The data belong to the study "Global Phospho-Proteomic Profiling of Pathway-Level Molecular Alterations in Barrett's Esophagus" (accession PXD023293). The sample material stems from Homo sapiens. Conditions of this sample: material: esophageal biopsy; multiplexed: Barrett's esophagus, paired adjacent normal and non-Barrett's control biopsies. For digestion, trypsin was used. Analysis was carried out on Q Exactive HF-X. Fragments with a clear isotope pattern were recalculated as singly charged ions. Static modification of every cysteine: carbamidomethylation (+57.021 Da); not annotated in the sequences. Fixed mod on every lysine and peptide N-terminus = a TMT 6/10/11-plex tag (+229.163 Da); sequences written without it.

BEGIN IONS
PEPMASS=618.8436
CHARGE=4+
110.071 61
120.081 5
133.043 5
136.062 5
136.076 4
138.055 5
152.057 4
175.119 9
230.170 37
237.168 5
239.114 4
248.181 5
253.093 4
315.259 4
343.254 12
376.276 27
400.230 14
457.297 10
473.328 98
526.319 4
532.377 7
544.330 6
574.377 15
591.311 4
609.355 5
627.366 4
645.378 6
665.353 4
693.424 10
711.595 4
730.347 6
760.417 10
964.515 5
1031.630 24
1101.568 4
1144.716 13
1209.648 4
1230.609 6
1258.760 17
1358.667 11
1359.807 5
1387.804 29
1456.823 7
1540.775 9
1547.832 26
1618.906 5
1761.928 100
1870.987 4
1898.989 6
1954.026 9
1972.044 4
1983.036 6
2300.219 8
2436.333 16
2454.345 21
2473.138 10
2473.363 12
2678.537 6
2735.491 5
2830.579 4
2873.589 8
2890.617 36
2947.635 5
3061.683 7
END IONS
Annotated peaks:
mz,ion
376.276,y1 +K
473.328,y2 +P
237.168,y2++
574.377,y3 +T
343.254,b1 +L
1031.630,b5
1144.716,b6 +L
1258.760,b7 +N
1387.804,b8 +E
1547.832,b9 +C
1761.928,b11 +VD
1898.989,b12 +H
693.424,y4-H2O
315.259,a1
1359.807,a8
1870.987,a12
239.114,internal-HT
253.093,internal-DH
110.071,immonium H
133.043,immonium C(cam)
230.170,intact tag
Shortlist:
* LEAMKLNECVDHTPK (prob. 0.99)
Chemical formula: C99[13C]12H185N24[15N]3O31S2
Monoisotopic mass: 2471.3485 Da
Mass error: -1.3 ppm
Intensity explained: 61%
Cleavages seen: 10 of 14
Protein: Glutathione S-transferase omega-1 (GSTO1, P78417)
Position in protein: 184-198